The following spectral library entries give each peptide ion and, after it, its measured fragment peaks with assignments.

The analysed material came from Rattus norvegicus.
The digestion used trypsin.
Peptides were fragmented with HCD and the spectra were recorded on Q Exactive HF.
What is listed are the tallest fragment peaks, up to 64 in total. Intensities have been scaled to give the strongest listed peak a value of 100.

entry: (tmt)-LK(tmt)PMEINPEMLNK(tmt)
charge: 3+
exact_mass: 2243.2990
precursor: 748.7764
m_z: [101.0714, 102.0555, 110.0719, 120.0812, 136.0760, 175.1192, 199.1083, 217.1338, 227.1028, 230.1707, 248.1813, 314.1487, 343.2554, 350.7613, 358.1414, 376.2765, 473.3349, 480.7750, 490.3217, 496.2654, 496.7735, 505.3203, 515.3331, 529.3290, 547.2674, 571.8754, 585.8718, 603.4049, 618.4094, 619.4017, 628.8979, 642.8934, 660.3514, 662.4193, 693.9309, 700.5189, 716.8860, 717.4052, 720.4174, 734.4471, 737.9441, 741.9437, 743.1021, 750.4175, 755.9419, 761.4775, 773.4374, 787.4775, 821.4601, 835.3705, 848.5163, 863.4962, 902.4782, 927.5350, 960.5423, 973.5122, 991.5408, 1015.5927, 1044.0918, 1057.6604, 1060.5552, 1074.5784, 1170.7407, 1284.7784]
abundance: [10, 13, 21, 20, 17, 20, 11, 10, 24, 78, 29, 12, 16, 15, 12, 99, 9, 29, 47, 13, 13, 36, 14, 68, 31, 12, 35, 38, 26, 15, 13, 100, 25, 22, 9, 14, 14, 18, 14, 44, 10, 11, 41, 22, 40, 26, 16, 14, 13, 63, 9, 14, 10, 25, 65, 10, 15, 18, 22, 14, 12, 13, 10, 19]
annotation: [null, "imm E", null, null, null, null, "internal PE-CO", null, "internal PE", "cleaved tag", null, null, "b1", "b2^2", null, "y1", null, "y6^2", "y2", null, null, null, null, "b5^2", null, null, "b6^2", "y3", null, null, null, "b7^2", null, null, null, "b2", null, null, null, "y4", null, null, "p-NH3^3", null, "b9^2", null, null, null, "b10^2", null, null, "y5", null, null, "y6", null, null, null, null, "b5", null, "y7", "b6", "b7"]
Posterior probability: 0.99

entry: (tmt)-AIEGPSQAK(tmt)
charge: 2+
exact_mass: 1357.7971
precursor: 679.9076
m_z: [110.0717, 175.1191, 181.1091, 209.1048, 218.0569, 230.1705, 248.1812, 253.0936, 258.1261, 273.2126, 290.1870, 301.2079, 331.2177, 376.2768, 414.2924, 415.2482, 428.7484, 444.3035, 447.3135, 463.3097, 502.2824, 520.2354, 525.7745, 534.7756, 543.3363, 550.8062, 570.2998, 579.3060, 584.3730, 593.3172, 600.3624, 607.8292, 643.3523, 647.3679, 647.8623, 648.8582, 651.3118, 652.3522, 658.0376, 658.3726, 661.3558, 670.3583, 670.8660, 671.3912, 671.8809, 672.3554, 759.4618, 777.3394, 799.4696, 816.4789, 844.4513, 848.3673, 856.4840, 931.4846, 943.4899, 945.5187, 947.4440, 1003.5601, 1058.6019, 1068.5424, 1100.6068, 1129.6238, 1200.6348, 1201.6720]
abundance: [100, 23, 10, 10, 19, 98, 29, 37, 11, 15, 19, 45, 16, 47, 26, 20, 11, 20, 34, 16, 11, 11, 10, 15, 34, 57, 12, 10, 17, 13, 13, 21, 9, 9, 10, 19, 17, 10, 11, 14, 22, 15, 29, 36, 12, 10, 15, 10, 15, 43, 16, 22, 34, 28, 11, 22, 9, 10, 9, 12, 19, 11, 22, 41]
annotation: [null, null, null, null, null, "cleaved tag", null, null, null, "a1", null, "b1", null, "y1", "b2", null, null, null, "y2", null, null, null, null, null, "b3", null, null, null, null, null, "b4", null, null, null, null, null, null, null, null, null, null, null, null, "p-NH3^2", null, null, "y5", null, null, "y6", null, null, null, null, null, "y7", null, null, "y8", null, null, null, null, null]
Posterior probability: 0.99